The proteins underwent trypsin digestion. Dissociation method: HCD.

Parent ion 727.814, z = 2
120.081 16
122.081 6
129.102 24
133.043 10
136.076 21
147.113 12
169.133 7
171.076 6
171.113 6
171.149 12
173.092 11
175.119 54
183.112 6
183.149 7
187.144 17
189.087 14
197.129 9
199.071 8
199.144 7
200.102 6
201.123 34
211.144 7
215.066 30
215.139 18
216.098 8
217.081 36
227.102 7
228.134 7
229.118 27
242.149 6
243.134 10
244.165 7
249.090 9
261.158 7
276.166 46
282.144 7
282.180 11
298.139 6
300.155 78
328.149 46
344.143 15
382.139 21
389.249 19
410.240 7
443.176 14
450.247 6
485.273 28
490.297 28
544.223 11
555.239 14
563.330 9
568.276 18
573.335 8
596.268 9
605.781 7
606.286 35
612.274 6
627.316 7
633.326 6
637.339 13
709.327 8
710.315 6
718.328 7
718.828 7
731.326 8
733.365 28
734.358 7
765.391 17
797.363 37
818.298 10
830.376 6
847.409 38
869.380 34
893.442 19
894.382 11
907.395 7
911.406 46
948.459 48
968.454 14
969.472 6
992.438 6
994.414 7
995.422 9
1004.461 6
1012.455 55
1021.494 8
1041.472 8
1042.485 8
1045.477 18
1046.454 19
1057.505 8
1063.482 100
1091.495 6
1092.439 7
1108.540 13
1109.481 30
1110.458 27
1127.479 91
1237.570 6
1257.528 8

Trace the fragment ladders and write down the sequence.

Precursor m/z 727.814 at 2+ works out to 1453.613 Da neutral mass.

y series from the C-terminal end, starting value H2O + H+ (19.018):
y1 175.119: +156.101 = R
y2 276.166: +101.047 = T
y3 389.249: +113.083 = L/I
y4 490.297: +101.048 = T
y5 637.339: +147.042 = M(+15.99)
y6 797.363: +160.024 = C(+57.02)
y7 911.406: +114.043 = N
y8 1012.455: +101.049 = T
y9 1127.479: +115.024 = D
Beyond the last y ion, up to the whole peptide (MH+): 327.14 = a gap of unknown composition

b series, read from the N-terminus, starting from a proton (1.007):
b 215.066: +214.059 = a gap of unknown composition
b 328.149: +113.083 = L/I
b 443.176: +115.027 = D
b 544.223: +101.047 = T
b 818.298: +274.075 = possibly C(+57.02) + N

These steps get as far as <214.059>LDTNC[Carbamidomethyl]M[Oxidation]TLTR, leaving the gaps open. I and L are not distinguished.

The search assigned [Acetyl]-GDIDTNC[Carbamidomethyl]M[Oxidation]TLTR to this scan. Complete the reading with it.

[Acetyl]-GD weighs 214.059, for the gap of 214.059.
Whole peptide: calculated 1453.618 Da, measured 1453.613.

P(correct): 0.99
Peak identities: y9-CH4SO (1063.482), y9 (1127.479), a3 (300.155), y8 (1012.455), y1 (175.119), y8-CH4SO (948.459), y2 (276.166), b3 (328.149), y7 (911.406), y7-CH4SO (847.409), y6 (797.363), b2 (215.066), y4 (490.297), y6-CH4SO (733.365), y9-NH3 (1110.458), y3 (389.249), internal DID (344.143), y9-H2O 2+ (555.239), b4 (443.176), y5 (637.339), y7-NH3 (894.382), b5 (544.223), b7 (818.298), Imm-C(cam) (133.043), y8-NH3 (995.422), y5-CH4SO (573.335), y10-NH3 2+ (612.274)